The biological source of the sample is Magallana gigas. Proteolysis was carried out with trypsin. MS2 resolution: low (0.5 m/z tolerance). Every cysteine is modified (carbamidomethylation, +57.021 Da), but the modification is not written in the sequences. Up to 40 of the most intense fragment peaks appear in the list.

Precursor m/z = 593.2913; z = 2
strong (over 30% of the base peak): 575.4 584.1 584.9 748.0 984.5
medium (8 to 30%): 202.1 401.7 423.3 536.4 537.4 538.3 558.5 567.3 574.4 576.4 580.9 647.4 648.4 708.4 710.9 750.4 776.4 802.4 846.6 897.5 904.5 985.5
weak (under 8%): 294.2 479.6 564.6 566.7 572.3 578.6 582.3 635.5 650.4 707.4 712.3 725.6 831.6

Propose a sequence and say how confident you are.
NSSFDVLEFK
Estimated probability: 0.99
Runners-up: n/a

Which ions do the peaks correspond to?
b(2) at 202.1; y(2) at 294.2; y(3) at 423.3; y(4) at 536.4; prec-H2O(2+) at 584.1; y(5) at 635.5; b(6) at 650.4; y(6) at 750.4; y(7) at 897.5; y(8) at 984.5; y(8) iso1 at 985.5

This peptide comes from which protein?
protein-tyrosine-phosphatase (A0A8W8I9F7), residues 1242 to 1251; number of other genes with the same peptide: 2.

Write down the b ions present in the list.
b2 and b6.

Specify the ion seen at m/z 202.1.
The peak at m/z 202.1 is b(2): the first 2 residues (NS), charge 1+.